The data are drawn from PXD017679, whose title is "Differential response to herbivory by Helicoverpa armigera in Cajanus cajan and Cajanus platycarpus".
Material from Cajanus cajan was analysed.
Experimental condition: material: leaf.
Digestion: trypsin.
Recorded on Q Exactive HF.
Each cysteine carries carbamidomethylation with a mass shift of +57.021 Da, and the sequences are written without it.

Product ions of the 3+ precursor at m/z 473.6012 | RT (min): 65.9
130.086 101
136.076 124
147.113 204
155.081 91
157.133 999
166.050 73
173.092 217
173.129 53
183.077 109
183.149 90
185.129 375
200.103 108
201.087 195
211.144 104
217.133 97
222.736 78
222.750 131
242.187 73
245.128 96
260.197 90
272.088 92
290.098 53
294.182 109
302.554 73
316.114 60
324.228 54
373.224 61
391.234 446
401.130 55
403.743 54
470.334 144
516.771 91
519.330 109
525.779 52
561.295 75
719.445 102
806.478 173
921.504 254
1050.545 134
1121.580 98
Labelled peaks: 147.113 -> y1, 294.182 -> y2, 391.234 -> y3, 519.330 -> y4, 719.445 -> y6, 806.478 -> y7, 403.743 -> y7 2+, 921.504 -> y8, 1050.545 -> y9, 525.779 -> y9 2+, 1121.580 -> y10, 561.295 -> y10 2+, 185.129 -> b2, 130.086 -> y1-NH3, 373.224 -> y3-H2O, 516.771 -> y9-H2O 2+, 157.133 -> a2, 173.092 -> int(AE-CO), 183.077 -> int(AE-H2O), 201.087 -> int(AE), 217.133 -> int(PF-CO), 242.187 -> int(LK), 245.128 -> int(PF), 272.088 -> int(DSS-H2O), 290.098 -> int(DSS), 316.114 -> int(AED)
Candidate peptides:
#1 ALLAEDSSLKPFK, 99%
PTMs: none | Elemental formula: C65H107N15O20 | Theoretical neutral mass: 1417.7817 Da | Intensity explained: 78% | Bond coverage: 10 of 12 | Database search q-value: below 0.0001 | Protein match: Uncharacterized protein (KK1_025271, A0A151SDH2) | Location: 42-54 | Organism: Cajanus cajan | Stretches of unproven order: A1-L2, S8-L9